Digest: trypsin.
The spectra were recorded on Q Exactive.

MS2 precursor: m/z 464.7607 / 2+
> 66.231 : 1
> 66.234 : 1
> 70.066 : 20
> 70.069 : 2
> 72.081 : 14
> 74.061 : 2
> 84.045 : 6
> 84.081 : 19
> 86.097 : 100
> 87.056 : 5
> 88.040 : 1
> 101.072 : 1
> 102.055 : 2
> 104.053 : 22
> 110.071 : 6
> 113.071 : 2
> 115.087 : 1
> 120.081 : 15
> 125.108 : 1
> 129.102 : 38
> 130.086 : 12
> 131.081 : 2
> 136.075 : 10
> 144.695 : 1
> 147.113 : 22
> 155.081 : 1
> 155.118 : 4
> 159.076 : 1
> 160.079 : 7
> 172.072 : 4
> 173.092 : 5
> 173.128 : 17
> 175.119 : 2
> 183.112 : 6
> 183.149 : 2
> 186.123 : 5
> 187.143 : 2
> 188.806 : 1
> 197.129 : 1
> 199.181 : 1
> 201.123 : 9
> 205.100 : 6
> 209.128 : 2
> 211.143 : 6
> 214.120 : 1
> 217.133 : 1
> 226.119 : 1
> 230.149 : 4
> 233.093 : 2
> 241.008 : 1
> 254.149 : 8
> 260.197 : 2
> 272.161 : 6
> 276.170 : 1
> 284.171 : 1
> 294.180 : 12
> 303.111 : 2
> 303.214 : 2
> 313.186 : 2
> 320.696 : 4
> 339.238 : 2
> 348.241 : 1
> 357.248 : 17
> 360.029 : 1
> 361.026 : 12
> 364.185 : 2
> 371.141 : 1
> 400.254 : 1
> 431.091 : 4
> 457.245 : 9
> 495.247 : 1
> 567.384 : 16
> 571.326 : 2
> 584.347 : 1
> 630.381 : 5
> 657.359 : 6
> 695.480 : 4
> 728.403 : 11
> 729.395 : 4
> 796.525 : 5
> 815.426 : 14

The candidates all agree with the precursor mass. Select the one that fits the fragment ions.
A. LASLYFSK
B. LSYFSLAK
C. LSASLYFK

It is C, LSASLYFK. Matched b and y ion counts: 4 for A, 5 for B and 8 for C.

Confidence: 99%
Assigned peaks: 147.113 = y1, 294.180 = y2, 457.245 = y3, 657.359 = y5, 728.403 = y6, 815.426 = y7, 201.123 = b2, 272.161 = b3, 129.102 = y1-H2O, 130.086 = y1-NH3, 276.170 = y2-H2O, 183.112 = b2-H2O, 254.149 = b3-H2O, 173.128 = a2, 131.081 = int SA-CO, 159.076 = int SA, 364.185 = int SLY, 84.081 = immonium K-NH3, 86.097 = immonium L/I, 120.081 = immonium F, 136.075 = immonium Y